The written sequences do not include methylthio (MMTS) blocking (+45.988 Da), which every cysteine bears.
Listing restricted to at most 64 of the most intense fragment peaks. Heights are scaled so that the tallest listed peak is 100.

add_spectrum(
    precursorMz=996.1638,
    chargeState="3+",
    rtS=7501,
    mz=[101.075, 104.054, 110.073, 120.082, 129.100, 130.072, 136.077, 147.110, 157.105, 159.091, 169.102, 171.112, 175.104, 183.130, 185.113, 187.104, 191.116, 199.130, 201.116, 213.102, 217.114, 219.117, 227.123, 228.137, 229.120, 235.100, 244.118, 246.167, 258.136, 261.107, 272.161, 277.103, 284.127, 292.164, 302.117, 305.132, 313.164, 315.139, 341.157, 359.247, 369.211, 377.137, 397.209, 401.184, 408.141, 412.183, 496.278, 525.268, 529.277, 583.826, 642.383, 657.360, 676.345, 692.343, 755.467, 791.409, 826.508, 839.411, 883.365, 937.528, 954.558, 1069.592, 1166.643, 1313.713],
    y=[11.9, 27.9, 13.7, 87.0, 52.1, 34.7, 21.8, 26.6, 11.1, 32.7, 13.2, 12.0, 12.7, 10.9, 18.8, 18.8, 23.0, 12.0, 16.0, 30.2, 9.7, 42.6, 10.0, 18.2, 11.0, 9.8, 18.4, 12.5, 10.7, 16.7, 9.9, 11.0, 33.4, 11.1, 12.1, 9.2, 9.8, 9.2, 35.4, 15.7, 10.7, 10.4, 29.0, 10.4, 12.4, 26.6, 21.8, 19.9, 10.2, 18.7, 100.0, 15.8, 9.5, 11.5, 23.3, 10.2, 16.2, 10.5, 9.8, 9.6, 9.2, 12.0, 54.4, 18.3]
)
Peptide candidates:
- FAMEM[Oxidation]SAVVYKDWVFPDQALPADLVK	70%
- FAM[Oxidation]EMSAVVYKDWVFPDQALPADLVK	20%
Precursor neutral mass: 2985.470 Da
Annotated peaks (top candidate):
ion	m/z
M immonium	104.054
F immonium	120.082
Y immonium	136.077
y1	147.110
W immonium	159.091
internal AV	171.112
a2	191.116
internal DL	229.120
internal PAD	284.127
internal YK	292.164
internal DW	302.117
internal LPAD	397.209
internal DWV	401.184
internal PDQA	412.183
internal PADLV	496.278
internal PDQAL	525.268
internal KDWV	529.277
y11++	583.826
y6	642.383
y12++	657.360
y7	755.467
y8	826.508
b8	883.365
y9-NH3	937.528
y9	954.558
y10	1069.592
y11	1166.643
y12	1313.713

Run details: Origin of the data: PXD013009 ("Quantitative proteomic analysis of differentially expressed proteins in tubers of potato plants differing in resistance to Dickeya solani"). Organism(s): Solanum tuberosum. The study compares tuber proteomes of potato cultivars and diploid Solanum hybrid clones that are highly resistant or susceptible to the soft-rot bacterium Dickeya solani. Tubers were wounded and inoculated with bacteria, mock-inoculated with water, or left intact, and sampled 8 hours later for label-free proteomics. The sample: material: tuber tissue. Protease used: trypsin. Source instrument: Q Exactive.